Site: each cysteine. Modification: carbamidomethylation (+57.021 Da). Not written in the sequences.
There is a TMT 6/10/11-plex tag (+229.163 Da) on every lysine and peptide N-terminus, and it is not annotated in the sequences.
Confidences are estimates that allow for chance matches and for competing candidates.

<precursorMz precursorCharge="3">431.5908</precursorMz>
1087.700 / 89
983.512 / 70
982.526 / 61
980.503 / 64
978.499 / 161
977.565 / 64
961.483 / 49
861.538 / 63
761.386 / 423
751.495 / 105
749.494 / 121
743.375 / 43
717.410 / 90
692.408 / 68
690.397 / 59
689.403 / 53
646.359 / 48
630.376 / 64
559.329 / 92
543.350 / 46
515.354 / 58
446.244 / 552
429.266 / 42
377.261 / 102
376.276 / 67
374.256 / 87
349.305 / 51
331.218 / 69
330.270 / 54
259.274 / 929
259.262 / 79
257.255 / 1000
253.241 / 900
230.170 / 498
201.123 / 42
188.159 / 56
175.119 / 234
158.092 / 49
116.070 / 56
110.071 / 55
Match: TDLSDKR
Chance of being right: 99%
Modifications: only the fixed ones
Chemical formula: C49[13C]8H99N13[15N]2O18
Calculated mass: 1291.7502 Da
Mass error: +0.3 ppm
Matched intensity: 33%
Bond coverage: 6 of 6
Measured neutral mass: 1291.751 Da
Stretches of unproven order: none
Identified fragments:
1087.700 / 89 [unknown]
983.512 / 70 [unknown]
982.526 / 61 [unknown]
980.503 / 64 [unknown]
978.499 / 161 [unknown]
977.565 / 64 [unknown]
961.483 / 49 [unknown]
861.538 / 63 [unknown]
761.386 / 423 [b(5)]
751.495 / 105 [unknown]
749.494 / 121 [unknown]
743.375 / 43 [b(5)-H2O]
717.410 / 90 [y(4)-NH3]
692.408 / 68 [unknown]
690.397 / 59 [unknown]
689.403 / 53 [unknown]
646.359 / 48 [b(4)]
630.376 / 64 [y(3)-NH3]
559.329 / 92 [b(3)]
543.350 / 46 [unknown]
515.354 / 58 [y(2)-NH3]
446.244 / 552 [b(2)]
429.266 / 42 [unknown]
377.261 / 102 [unknown]
376.276 / 67 [unknown]
374.256 / 87 [unknown]
349.305 / 51 [unknown]
331.218 / 69 [b(1)]
330.270 / 54 [unknown]
259.274 / 929 [unknown]
259.262 / 79 [unknown]
257.255 / 1000 [unknown]
253.241 / 900 [unknown]
230.170 / 498 [tag ion]
201.123 / 42 [unknown]
188.159 / 56 [unknown]
175.119 / 234 [y(1)]
158.092 / 49 [y(1)-NH3]
116.070 / 56 [unknown]
110.071 / 55 [unknown]

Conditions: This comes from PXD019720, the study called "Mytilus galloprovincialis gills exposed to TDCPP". The sample is from Mytilus galloprovincialis. Mediterranean mussels were exposed for 7 and 28 days to seawater (control), an acetone solvent control, or 10 µg/L of the flame retardant TDCPP, and their gill proteomes were compared. Gill protein pools from the six treatments were labelled with TMT 6-plex, with one pool per treatment in each of three multiplexed experiments. Each experiment was split into eight high-pH reversed-phase fractions. The sample: run type: fraction series; material: gills; mixed conditions: control, solvent control (acetone) and TDCPP 10 µg/L at 7 and 28 days; extract: high pH reversed-phase peptide fraction; fraction: fraction 4. The proteins had been digested by trypsin. The mass spectrometer was LTQ Orbitrap Elite.